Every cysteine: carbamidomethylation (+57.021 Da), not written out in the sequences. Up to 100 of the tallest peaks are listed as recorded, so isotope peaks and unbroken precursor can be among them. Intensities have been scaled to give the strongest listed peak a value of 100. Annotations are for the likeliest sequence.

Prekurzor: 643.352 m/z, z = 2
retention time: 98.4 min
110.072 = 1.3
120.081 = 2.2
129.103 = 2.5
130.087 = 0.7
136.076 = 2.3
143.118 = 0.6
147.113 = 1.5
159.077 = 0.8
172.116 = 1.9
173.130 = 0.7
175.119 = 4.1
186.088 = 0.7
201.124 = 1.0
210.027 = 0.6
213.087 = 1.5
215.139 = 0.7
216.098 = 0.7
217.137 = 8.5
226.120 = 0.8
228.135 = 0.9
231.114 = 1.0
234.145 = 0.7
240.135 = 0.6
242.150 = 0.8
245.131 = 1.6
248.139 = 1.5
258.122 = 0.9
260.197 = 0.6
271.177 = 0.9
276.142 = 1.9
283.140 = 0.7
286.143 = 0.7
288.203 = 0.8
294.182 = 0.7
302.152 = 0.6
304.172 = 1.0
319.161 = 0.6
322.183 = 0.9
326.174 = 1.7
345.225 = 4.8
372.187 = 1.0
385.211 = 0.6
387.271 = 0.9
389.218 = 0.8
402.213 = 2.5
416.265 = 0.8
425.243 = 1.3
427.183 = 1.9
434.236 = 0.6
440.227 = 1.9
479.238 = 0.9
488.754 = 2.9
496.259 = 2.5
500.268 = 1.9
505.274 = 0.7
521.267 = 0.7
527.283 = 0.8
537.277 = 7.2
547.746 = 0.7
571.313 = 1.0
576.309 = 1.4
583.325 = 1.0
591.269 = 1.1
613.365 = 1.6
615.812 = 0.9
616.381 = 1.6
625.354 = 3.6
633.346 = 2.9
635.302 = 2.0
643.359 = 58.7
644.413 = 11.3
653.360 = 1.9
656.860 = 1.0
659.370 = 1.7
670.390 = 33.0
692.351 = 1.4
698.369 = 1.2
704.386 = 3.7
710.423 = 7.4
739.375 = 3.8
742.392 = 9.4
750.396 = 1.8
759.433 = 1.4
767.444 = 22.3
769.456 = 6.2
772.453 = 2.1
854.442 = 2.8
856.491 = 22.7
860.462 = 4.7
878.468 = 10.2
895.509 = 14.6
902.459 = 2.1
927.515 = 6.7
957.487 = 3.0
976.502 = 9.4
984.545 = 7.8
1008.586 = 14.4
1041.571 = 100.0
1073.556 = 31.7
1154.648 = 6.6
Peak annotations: y_1 +R 175.12, y_3 +VA 345.23, y_6 +PLD 670.39, y_7 +V 769.46, y_8 +S 856.49, y_9 +A 927.52, y_10 +G 984.55, y_11 +G 1041.57, y_12 +I 1154.65, b_2 +MI 245.13, b_3 +G 302.15, y_6-NH3 653.36, a_2 217.14, internal AS 159.08, internal GGA 186.09, internal GAS 216.10, internal IGG 228.14, internal VPLD 425.24
Plausible peptides:
- MIGGASVPLDVAR: 99%
Calculated mass: 1284.6860 Da
Share of listed intensity explained: 41%
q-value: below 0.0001
Precursor neutral mass: 1284.689 Da

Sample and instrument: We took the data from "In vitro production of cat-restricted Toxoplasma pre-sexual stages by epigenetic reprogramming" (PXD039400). Species in the dataset: Homo sapiens and Toxoplasma gondii RH. Sample details: strain: RH AP2XII-1 mAID / AP2XI-2 mAID; material: infected human foreskin fibroblast cells; genotype: AP2XII-1 and AP2XI-2 conditional double knockdown (auxin-inducible degron); treatment: indole-3-acetic acid (AP2 depletion); time: 48 h; medium: DMEM with 10% fetal bovine serum. Digestion protease: trypsin. The peptides were measured on Q Exactive HF.